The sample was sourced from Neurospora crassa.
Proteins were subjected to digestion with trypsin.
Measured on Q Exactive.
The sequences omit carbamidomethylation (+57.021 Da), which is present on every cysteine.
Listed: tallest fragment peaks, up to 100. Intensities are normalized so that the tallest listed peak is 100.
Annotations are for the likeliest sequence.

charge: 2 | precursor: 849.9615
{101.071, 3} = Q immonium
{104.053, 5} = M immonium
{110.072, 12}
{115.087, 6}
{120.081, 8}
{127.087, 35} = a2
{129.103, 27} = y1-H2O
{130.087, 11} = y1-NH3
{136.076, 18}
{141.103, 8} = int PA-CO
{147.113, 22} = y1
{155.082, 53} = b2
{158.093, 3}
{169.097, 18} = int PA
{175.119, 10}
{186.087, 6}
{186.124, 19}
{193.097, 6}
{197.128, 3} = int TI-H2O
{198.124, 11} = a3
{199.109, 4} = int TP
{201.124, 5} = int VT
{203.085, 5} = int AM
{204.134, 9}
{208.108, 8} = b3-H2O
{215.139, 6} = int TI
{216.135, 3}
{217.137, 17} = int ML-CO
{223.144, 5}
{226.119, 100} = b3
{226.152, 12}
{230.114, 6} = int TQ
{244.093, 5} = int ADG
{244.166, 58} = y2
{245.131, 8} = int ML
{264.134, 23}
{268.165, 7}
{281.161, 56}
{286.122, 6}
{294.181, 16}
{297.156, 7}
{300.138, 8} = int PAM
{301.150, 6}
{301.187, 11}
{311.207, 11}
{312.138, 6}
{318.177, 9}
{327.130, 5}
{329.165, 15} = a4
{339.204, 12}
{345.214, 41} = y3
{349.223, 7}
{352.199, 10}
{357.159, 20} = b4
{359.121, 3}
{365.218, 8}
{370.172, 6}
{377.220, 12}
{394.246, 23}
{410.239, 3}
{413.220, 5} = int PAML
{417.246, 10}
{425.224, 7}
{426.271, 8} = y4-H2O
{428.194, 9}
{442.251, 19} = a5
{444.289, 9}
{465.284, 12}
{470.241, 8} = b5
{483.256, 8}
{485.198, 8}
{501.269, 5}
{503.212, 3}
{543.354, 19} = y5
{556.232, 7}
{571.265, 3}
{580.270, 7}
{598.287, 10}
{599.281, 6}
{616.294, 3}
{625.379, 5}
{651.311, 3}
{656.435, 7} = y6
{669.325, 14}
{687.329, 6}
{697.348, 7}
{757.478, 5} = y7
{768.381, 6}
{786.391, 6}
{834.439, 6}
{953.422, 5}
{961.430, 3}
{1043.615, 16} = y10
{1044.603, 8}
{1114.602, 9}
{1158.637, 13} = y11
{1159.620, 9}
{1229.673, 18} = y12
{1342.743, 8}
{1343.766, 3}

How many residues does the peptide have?
Its length is 17 residues.

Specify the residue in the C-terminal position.
K = lysine.

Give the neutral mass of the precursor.
By the relation M = (m/z − 1.00728) × 2, M is 1697.908 Da.

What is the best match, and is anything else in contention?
{"GPAMLADGTQTIVVTPK": "99%"}

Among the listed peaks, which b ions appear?
b2, b3, b4 and b5.

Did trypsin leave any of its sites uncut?
The peptide contains none.

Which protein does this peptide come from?
5-oxoprolinase (NCU04569, V5INS7), residues 728 to 744.